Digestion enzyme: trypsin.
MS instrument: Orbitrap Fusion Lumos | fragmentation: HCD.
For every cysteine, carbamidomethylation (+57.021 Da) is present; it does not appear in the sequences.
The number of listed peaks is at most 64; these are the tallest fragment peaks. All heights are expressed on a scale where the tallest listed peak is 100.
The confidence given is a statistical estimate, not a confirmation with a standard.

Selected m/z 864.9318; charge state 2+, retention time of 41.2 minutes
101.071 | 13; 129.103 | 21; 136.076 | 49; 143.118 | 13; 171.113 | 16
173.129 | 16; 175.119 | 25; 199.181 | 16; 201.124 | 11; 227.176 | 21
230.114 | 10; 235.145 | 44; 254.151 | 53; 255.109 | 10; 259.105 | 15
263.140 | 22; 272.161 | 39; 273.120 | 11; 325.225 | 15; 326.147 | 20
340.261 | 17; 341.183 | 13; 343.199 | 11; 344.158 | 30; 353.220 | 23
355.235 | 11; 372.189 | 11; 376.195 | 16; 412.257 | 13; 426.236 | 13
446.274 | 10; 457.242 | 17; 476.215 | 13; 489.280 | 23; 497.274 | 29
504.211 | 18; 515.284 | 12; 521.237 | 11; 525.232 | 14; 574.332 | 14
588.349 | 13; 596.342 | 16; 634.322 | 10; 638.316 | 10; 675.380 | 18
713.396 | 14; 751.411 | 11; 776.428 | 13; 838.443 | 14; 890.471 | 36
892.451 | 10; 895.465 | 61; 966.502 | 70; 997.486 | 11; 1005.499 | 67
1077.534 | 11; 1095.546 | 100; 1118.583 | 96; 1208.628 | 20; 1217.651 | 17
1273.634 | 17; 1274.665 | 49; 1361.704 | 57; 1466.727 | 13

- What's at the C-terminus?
  Arginine, symbol R.

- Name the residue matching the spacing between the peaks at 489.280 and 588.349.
  With a residue mass of 99.068, valine (V) matches the gap of 99.069.

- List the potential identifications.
  VYSGNIEAGSYVLNSR (confidence 99%)

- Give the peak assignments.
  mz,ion
136.076,imm. Y
175.119,y1
235.145,a2
259.105,int SGN
263.140,b2
372.189,int SGNI
376.195,y3
489.280,y4
504.211,b5-NH3
521.237,b5
588.349,y5
634.322,b6
751.411,y6
838.443,y7
895.465,y8
966.502,y9
1077.534,y10-H2O
1095.546,y10
1208.628,y11
1466.727,y14
Apparently also in the isolation window: NTQIYIQEETYVTK/2 at m/z 865.43, with b3 344.158, b4 457.242, y8 997.486, y10 1273.634